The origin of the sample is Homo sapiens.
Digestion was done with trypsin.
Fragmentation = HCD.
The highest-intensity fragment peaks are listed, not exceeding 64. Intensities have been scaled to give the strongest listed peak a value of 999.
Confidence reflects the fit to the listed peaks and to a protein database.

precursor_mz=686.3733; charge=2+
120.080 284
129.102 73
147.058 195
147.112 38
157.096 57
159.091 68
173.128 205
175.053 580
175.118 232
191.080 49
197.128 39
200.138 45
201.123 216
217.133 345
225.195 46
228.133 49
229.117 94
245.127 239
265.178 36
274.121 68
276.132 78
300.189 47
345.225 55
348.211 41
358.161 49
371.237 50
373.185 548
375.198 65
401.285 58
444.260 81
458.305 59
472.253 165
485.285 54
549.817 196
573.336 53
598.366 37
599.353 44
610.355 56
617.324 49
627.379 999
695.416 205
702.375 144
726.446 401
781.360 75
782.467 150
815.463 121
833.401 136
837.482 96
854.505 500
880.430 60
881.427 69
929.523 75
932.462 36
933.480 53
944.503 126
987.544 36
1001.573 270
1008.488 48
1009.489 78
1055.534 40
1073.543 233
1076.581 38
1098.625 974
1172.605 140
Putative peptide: (+43.01)-MVPFQVPEILR, probability 99%
Elemental formula: C63H102N16O16S
Theoretical neutral mass: 1370.7380 Da
Matched intensity: 66%
Backbone bonds with an ion: 8 of 10
From protein: ATP-dependent RNA helicase DHX30 (DHX30, Q7L2E3)
Organism: Homo sapiens
Order taken from the database: P7-E8
Peaks accounted for: 120.080 = Imm-F, 147.058 = a1, 175.053 = b1, 175.118 = y1, 197.128 = internal VP, 200.138 = internal QV-CO, 217.133 = internal PF-CO, 228.133 = internal QV, 245.127 = internal PF, 274.121 = b2, 276.132 = internal FQ, 373.185 = internal PFQ, 375.198 = internal FQV, 401.285 = y3, 472.253 = internal VPFQ, 549.817 = y9^2, 599.353 = y10^2, 610.355 = y5-NH3, 627.379 = y5, 726.446 = y6, 837.482 = y7-NH3, 854.505 = y7, 1001.573 = y8, 1098.625 = y9